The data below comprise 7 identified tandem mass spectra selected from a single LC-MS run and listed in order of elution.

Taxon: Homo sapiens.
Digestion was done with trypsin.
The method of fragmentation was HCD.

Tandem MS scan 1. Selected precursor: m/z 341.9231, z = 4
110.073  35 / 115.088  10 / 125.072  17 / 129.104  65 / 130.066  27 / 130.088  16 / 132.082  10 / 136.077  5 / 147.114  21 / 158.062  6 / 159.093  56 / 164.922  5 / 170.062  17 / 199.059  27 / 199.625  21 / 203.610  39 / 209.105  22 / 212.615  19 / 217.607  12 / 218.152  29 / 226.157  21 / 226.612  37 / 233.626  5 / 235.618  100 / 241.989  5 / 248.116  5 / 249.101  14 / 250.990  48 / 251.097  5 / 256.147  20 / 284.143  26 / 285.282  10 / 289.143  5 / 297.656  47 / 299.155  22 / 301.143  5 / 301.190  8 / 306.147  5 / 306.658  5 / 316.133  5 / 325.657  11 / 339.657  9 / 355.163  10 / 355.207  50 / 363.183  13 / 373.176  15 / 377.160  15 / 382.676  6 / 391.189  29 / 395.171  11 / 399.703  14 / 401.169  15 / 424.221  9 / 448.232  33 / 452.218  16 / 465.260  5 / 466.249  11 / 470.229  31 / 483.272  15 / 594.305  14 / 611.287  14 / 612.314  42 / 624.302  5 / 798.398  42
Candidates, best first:
* PKEDPWEQHAK - 99%
Elemental formula: C61H89N17O19 | Explained intensity: 63% | Protein: Baculoviral IAP repeat-containing protein 8 (BIRC8, Q96P09) | Measured neutral mass: 1363.663 Da
Assigned peaks: 110.073 (immonium H), 129.104 (y1-H2O), 130.088 (y1-NH3), 147.114 (y1), 159.093 (immonium W), 209.105 (int. HA), 218.152 (y2), 226.157 (b2), 226.612 (b4-H2O^2), 233.626 (y4-NH3^2), 235.618 (b4^2), 284.143 (b5^2), 297.656 (y5-H2O^2), 299.155 (y7^3), 306.658 (y5^2), 316.133 (int. WE), 355.163 (int. KED-H2O), 373.176 (int. KED), 377.160 (int. EQH-H2O), 391.189 (y6-NH3^2), 395.171 (int. EQH), 399.703 (y6^2), 448.232 (y7^2), 452.218 (b4-H2O), 465.260 (y4-H2O), 466.249 (y4-NH3), 470.229 (b4), 483.272 (y4), 594.305 (y5-H2O), 612.314 (y5), 798.398 (y6)

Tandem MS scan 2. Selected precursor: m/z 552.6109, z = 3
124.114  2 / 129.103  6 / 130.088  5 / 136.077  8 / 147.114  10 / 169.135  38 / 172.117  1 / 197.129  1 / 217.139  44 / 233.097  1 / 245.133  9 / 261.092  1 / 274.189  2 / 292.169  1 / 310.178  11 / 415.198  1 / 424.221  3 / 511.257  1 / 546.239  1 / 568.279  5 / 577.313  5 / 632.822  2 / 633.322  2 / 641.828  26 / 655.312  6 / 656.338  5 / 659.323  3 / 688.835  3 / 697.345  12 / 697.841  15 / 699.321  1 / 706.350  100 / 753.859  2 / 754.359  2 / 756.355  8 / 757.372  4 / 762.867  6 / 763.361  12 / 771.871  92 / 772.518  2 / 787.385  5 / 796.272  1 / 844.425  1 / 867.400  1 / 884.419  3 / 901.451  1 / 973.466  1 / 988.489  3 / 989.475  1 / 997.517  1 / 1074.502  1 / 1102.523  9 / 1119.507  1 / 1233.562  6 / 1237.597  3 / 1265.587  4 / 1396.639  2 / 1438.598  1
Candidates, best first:
* IMEERIQTSGSNYK - 99%
Elemental formula: C69H114N20O25S | Explained intensity: 80% | Protein: Baculoviral IAP repeat-containing protein 8 (BIRC8, Q96P09) | Measured neutral mass: 1654.811 Da
Assigned peaks: 129.103 (y1-H2O), 130.088 (y1-NH3), 136.077 (immonium Y), 147.114 (y1), 217.139 (a2), 233.097 (int. ME-CO), 245.133 (b2), 261.092 (int. ME), 292.169 (y2-H2O), 310.178 (y2), 415.198 (int. EER), 424.221 (y3), 511.257 (y4), 546.239 (int. MEER), 568.279 (y5), 577.313 (y10^2), 632.822 (y11-H2O^2), 633.322 (y11-NH3^2), 641.828 (y11^2), 655.312 (y6), 659.323 (b5), 697.345 (y12-H2O^2), 697.841 (y12-NH3^2), 706.350 (y12^2), 756.355 (y7), 762.867 (y13-H2O^2), 763.361 (y13-NH3^2), 771.871 (y13^2), 867.400 (y8-NH3), 884.419 (y8)

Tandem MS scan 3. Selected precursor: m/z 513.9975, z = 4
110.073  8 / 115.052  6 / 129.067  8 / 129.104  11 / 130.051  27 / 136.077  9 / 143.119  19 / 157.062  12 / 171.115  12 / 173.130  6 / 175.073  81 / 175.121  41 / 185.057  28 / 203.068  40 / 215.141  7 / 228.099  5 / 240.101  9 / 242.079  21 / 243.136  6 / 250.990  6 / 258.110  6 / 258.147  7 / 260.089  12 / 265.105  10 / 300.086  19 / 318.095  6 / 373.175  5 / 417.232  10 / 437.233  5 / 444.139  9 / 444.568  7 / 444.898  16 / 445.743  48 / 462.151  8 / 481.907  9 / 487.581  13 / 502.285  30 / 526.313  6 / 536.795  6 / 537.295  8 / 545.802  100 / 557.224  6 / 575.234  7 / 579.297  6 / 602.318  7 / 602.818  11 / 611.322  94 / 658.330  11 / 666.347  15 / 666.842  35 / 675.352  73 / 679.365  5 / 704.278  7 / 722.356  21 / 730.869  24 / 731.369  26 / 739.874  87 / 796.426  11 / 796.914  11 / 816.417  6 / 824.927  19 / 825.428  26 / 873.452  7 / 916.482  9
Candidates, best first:
* DSDSGLEQMSIGHHIRDR - 99%
Elemental formula: C82H133N29O31S | Explained intensity: 81% | Protein: Myeloid leukemia factor 2 (MLF2, Q15773) | Measured neutral mass: 2051.961 Da
Assigned peaks: 110.073 (immonium H), 143.119 (int. GL-CO), 171.115 (int. GL), 175.073 (a2), 175.121 (y1), 185.057 (b2-H2O), 203.068 (b2), 215.141 (int. LE-CO), 240.101 (int. EQ-H2O), 242.079 (int. DSG-H2O), 243.136 (int. LE), 258.110 (int. EQ), 258.147 (int. SGL), 260.089 (int. DSG), 300.086 (b3-H2O), 318.095 (b3), 373.175 (int. DSGL), 417.232 (y6^2), 437.233 (y7-NH3^2), 444.139 (b5-H2O), 445.743 (y7^2), 462.151 (b5), 502.285 (y8^2), 536.795 (y9-H2O^2), 545.802 (y9^2), 557.224 (b6-H2O), 575.234 (b6), 579.297 (y15^3), 602.318 (y10-H2O^2), 611.322 (y10^2), 666.347 (y11-H2O^2), 666.842 (y11-NH3^2), 675.352 (y11^2), 679.365 (y5-NH3), 704.278 (b7), 730.869 (y12-H2O^2), 731.369 (y12-H2O^2+i), 739.874 (y12^2), 824.927 (y14^2), 825.428 (y14^2+i), 873.452 (y7-NH3)

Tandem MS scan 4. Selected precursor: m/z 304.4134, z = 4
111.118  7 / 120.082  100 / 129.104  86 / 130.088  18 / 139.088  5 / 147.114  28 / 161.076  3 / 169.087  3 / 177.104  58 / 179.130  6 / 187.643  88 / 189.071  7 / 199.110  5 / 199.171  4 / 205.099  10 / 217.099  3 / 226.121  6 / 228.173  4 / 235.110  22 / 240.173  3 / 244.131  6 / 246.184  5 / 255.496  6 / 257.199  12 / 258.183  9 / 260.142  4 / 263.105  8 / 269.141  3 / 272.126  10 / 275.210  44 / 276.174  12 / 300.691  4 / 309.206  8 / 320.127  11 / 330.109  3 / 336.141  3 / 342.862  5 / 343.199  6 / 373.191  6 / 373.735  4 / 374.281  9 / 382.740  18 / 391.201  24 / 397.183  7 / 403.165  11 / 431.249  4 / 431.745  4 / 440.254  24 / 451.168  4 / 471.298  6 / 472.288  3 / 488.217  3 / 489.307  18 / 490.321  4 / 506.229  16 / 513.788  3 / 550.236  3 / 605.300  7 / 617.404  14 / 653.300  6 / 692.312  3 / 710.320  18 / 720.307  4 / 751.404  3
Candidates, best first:
* MGFDFKDVKK - 99%
Elemental formula: C56H87N13O15S | Explained intensity: 84% | Protein: Baculoviral IAP repeat-containing protein 8 (BIRC8, Q96P09) | Measured neutral mass: 1213.624 Da
Assigned peaks: 120.082 (immonium F), 129.104 (y1-H2O), 130.088 (y1-NH3), 147.114 (y1), 161.076 (a2), 177.104 (int. GF-CO), 179.130 (y3-NH3^2), 187.643 (y3^2), 189.071 (b2), 205.099 (int. GF), 228.173 (int. VK), 235.110 (int. FD-CO), 244.131 (int. KD), 255.496 (y6^3), 257.199 (y2-H2O), 258.183 (y2-NH3), 263.105 (int. FD), 275.210 (y2), 276.174 (int. FK), 300.691 (y5-NH3^2), 309.206 (y5^2), 320.127 (int. GFD), 336.141 (b3), 342.862 (y8^3), 343.199 (int. KDV), 373.735 (y6-H2O^2), 374.281 (y3), 382.740 (y6^2), 391.201 (int. DFK), 431.249 (y7-H2O^2), 431.745 (y7-NH3^2), 440.254 (y7^2), 451.168 (b4), 471.298 (y4-H2O), 489.307 (y4), 506.229 (int. DFKD), 513.788 (y8^2), 617.404 (y5)

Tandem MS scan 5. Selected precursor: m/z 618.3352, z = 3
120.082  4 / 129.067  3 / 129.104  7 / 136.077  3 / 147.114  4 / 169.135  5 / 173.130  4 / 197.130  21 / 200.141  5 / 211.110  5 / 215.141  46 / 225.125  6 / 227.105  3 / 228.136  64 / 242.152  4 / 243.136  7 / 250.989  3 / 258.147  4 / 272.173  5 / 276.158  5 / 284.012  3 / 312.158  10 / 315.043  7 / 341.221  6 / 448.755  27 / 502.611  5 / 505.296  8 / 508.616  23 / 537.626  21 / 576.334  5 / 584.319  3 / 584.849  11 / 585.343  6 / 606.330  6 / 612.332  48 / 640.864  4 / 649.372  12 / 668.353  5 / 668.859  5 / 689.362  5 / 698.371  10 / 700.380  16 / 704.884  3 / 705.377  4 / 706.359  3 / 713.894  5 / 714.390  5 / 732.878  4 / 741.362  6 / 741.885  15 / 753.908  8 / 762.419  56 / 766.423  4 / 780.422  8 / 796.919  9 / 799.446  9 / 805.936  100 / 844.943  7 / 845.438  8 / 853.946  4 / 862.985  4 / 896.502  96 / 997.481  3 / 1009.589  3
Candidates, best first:
* EISPEEPLRRLQEEK - 99%
Elemental formula: C79H133N23O28 | Explained intensity: 52% | Protein: Baculoviral IAP repeat-containing protein 8 (BIRC8, Q96P09) | Measured neutral mass: 1851.984 Da
Assigned peaks: 129.104 (y1-H2O), 147.114 (y1), 215.141 (a2), 225.125 (b2-H2O), 227.105 (int. PE), 242.152 (int. LQ), 243.136 (b2), 258.147 (y2-H2O), 276.158 (y2), 312.158 (b3-H2O), 508.616 (y12^3), 537.626 (y13^3), 576.334 (y9-NH3^2), 584.849 (y9^2), 612.332 (prec-H2O^3), 640.864 (y10-NH3^2), 649.372 (y10^2), 704.884 (y11-H2O^2), 705.377 (y11-NH3^2), 713.894 (y11^2), 714.390 (y11^2+i), 753.908 (y12-NH3^2), 762.419 (y12^2), 780.422 (b13-H2O^2), 805.936 (y13^2), 844.943 (b14-H2O^2), 845.438 (b14-NH3^2), 853.946 (b14^2)

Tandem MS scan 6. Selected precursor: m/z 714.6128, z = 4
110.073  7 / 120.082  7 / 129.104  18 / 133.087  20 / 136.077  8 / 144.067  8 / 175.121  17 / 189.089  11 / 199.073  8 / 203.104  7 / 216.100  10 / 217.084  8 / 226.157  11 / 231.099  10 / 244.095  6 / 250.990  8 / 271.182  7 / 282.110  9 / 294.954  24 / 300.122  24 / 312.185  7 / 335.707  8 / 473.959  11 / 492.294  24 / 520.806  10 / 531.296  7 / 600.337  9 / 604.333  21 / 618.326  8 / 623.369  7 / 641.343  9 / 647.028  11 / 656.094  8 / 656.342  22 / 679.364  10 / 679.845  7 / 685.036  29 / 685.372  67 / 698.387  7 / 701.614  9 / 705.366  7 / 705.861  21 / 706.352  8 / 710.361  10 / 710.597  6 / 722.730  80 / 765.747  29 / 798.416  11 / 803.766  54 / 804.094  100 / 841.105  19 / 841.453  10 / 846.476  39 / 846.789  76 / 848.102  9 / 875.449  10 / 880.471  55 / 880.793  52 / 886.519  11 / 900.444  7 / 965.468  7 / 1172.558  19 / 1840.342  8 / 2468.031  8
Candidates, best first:
* DTTENELNQTSLQREISPEEPLRR - 90%
Elemental formula: C117H195N37O46 | Explained intensity: 56% | Protein: Baculoviral IAP repeat-containing protein 8 (BIRC8, Q96P09) | Measured neutral mass: 2854.422 Da
Assigned peaks: 175.121 (y1), 189.089 (a2), 199.073 (b2-H2O), 217.084 (b2), 271.182 (y4^2), 300.122 (b3-H2O), 335.707 (y5^2), 604.333 (y15^3), 647.028 (y16^3), 685.036 (y17^3), 685.372 (y17^3+i), 710.361 (prec-NH3^4), 722.730 (y18^3), 765.747 (y19^3), 803.766 (y20^3), 804.094 (y20^3+i), 846.476 (y14-H2O^2), 846.789 (y21^3), 880.471 (y22^3)

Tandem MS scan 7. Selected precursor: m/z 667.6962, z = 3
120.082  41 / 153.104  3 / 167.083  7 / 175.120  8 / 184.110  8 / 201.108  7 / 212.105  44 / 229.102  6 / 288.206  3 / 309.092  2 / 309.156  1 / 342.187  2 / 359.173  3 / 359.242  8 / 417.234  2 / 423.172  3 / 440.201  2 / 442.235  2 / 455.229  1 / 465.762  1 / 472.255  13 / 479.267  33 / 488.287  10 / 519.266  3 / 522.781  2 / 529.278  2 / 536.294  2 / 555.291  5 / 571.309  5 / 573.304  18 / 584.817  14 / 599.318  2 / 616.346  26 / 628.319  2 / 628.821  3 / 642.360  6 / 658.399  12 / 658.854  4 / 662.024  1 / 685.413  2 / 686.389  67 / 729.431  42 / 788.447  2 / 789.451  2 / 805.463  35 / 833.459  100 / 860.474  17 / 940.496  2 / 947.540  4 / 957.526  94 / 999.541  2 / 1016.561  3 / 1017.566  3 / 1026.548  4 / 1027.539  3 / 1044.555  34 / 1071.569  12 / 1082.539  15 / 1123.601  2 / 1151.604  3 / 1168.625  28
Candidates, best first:
* RISDTIFPNPMLQEAIR - 99%
Elemental formula: C88H145N25O26S | Explained intensity: 91% | Protein: Baculoviral IAP repeat-containing protein 8 (BIRC8, Q96P09) | Measured neutral mass: 2000.067 Da
Assigned peaks: 120.082 (immonium F), 175.120 (y1), 184.110 (int. PN-CO), 201.108 (int. PM-CO), 212.105 (int. PN), 229.102 (int. PM), 288.206 (y2), 309.156 (int. PNP), 342.187 (int. PML), 359.173 (int. FPN), 359.242 (y3), 417.234 (b7^2), 440.201 (int. PNPM), 442.235 (int. LQEA), 455.229 (b4-NH3), 465.762 (b8^2), 472.255 (b4), 479.267 (y8^2), 488.287 (y4), 522.781 (b9^2), 536.294 (y9^2), 555.291 (b5-H2O), 571.309 (b10^2), 573.304 (b5), 584.817 (y10^2), 599.318 (y5-NH3), 616.346 (y5), 628.319 (b11-NH3^2), 628.821 (b11-NH3^2+i), 662.024 (prec-NH3^3), 686.389 (b6), 729.431 (y6), 805.463 (a7), 833.459 (b7), 860.474 (y7), 940.496 (y8-NH3), 957.526 (y8), 1016.561 (a9), 1017.566 (a9+i), 1026.548 (b9-H2O), 1044.555 (b9), 1071.569 (y9), 1123.601 (b10-H2O), 1151.604 (y10-NH3), 1168.625 (y10)